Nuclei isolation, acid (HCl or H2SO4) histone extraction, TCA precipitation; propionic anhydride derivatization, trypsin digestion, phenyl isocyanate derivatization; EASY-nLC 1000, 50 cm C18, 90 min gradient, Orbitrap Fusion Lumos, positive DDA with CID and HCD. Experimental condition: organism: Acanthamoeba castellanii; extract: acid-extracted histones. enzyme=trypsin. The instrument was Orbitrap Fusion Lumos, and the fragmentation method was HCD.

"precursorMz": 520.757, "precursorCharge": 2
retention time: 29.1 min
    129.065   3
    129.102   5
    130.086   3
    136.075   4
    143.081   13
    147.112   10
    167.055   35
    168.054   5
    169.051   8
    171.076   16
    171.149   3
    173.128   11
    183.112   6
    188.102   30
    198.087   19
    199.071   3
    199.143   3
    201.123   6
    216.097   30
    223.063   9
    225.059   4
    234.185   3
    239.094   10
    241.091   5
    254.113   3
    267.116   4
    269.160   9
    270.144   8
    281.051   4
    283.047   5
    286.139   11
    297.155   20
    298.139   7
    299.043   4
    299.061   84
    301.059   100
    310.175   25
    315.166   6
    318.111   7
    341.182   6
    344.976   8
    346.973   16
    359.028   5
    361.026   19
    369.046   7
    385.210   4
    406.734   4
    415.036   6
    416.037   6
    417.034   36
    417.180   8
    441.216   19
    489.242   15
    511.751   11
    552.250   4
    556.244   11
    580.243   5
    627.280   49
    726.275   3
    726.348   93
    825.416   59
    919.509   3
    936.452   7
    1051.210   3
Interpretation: NTVVADMYK (0.99)
PTMs: none; Monoisotopic mass: 1039.5008 Da; Matched intensity: 49%; Backbone bonds with an ion: 7 of 8; From protein: Archaeal thermosome (ths5, A0A060HJE7); Residues: 488-496
Fragment assignments: y1-H2O+ (129.102), y1-NH3+ (130.086), Imm-Y (136.075), y1+ (147.112), internal VV-CO (171.149), internal TV-CO (173.128), internal TV-H2O (183.112), a2+ (188.102), b2-H2O+ (198.087), b2-NH3+ (199.071), internal VV (199.143), internal TV (201.123), b2+ (216.097), internal VAD (286.139), b3-H2O+ (297.155), b3-NH3+ (298.139), y2+ (310.175), b3+ (315.166), internal ADM (318.111), internal VVAD (385.210), internal VADM (417.180), y3+ (441.216), precursor-H2O++ (511.751), y4+ (556.244), y5+ (627.280), y6+ (726.348), y7+ (825.416)